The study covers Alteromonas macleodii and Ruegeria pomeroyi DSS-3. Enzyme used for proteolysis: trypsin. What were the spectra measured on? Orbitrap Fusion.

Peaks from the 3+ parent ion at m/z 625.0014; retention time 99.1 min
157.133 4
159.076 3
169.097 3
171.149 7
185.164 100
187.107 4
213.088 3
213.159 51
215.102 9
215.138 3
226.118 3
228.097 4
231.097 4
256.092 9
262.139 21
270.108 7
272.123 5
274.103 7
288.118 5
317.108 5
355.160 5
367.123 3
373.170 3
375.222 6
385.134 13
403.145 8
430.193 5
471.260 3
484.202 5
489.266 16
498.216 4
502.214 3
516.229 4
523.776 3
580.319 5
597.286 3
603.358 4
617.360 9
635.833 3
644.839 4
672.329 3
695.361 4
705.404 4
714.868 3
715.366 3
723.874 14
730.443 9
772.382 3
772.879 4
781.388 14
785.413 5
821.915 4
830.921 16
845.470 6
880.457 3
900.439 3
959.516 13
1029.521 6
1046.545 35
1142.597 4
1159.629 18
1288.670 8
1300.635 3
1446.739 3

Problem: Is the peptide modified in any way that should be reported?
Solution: None.

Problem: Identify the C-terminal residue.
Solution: Lysine, written K.

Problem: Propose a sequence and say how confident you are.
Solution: IVVDGTELSNDLKNIDK - 99%

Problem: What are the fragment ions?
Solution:
mz,ion
159.076,internal GT
185.164,a2
187.107,internal VD-CO
213.088,internal TE-H2O
213.159,b2
215.102,internal VD
231.097,internal TE
256.092,internal DGT-H2O
262.139,y2
270.108,internal GTE-H2O
272.123,internal VDG
274.103,internal DGT
288.118,internal GTE
317.108,internal SND
373.170,internal VDGT
375.222,y3
403.145,internal DGTE
430.193,internal LSND
489.266,y4
523.776,y9^2+
580.319,y10^2+
617.360,y5
635.833,y11-H2O^2+
644.839,y11^2+
695.361,y12^2+
714.868,y13-H2O^2+
715.366,y13-NH3^2+
723.874,y13^2+
730.443,y6
772.382,y14-H2O^2+
772.879,y14-NH3^2+
781.388,y14^2+
821.915,y15-H2O^2+
830.921,y15^2+
845.470,y7
880.457,y16^2+
959.516,y8
1029.521,y9-NH3
1046.545,y9
1142.597,y10-NH3
1159.629,y10
1288.670,y11
1446.739,y13

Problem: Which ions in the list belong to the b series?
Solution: b2.